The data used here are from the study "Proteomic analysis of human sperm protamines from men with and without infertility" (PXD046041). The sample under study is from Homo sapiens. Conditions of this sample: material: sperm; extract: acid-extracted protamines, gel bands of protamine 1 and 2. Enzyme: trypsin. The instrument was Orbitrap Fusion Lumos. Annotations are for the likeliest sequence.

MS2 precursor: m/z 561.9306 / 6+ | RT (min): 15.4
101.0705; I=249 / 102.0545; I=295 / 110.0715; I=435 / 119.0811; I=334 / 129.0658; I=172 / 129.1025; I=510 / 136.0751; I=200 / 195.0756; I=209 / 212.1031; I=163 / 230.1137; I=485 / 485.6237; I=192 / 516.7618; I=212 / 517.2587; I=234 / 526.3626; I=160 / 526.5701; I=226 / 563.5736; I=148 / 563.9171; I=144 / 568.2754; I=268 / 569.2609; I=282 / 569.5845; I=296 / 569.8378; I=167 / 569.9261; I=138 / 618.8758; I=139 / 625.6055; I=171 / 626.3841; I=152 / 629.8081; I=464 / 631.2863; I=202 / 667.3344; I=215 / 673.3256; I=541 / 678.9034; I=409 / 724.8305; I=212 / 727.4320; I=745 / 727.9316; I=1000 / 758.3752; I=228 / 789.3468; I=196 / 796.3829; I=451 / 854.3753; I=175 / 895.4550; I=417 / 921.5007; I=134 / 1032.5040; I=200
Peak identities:
101.07,a1
102.05,y1-H2O
110.07,H immonium
136.08,Y immonium
516.76,y8^2
517.26,y8^2 M+1
568.28,y4
629.81,y10^2
667.33,y5
673.33,y11^2
724.83,b13-NH3^2
758.38,y13^2
789.35,b14-NH3^2
796.38,y6
895.46,y7
1032.50,y8
Call: QQLHGQEQGHHGQEEQGLSPEHVEVYERT - 0.90
PTMs: none; Formula: C141H212N46O51; Monoisotopic mass: 3365.5410 Da; Precursor error: -0.3 ppm; Explained intensity: 42%; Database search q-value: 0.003; Cleavage: one end was not made by the enzyme; Stretches of unproven order: Q1-Q16, G17-L18, P20-E21, Y26-T29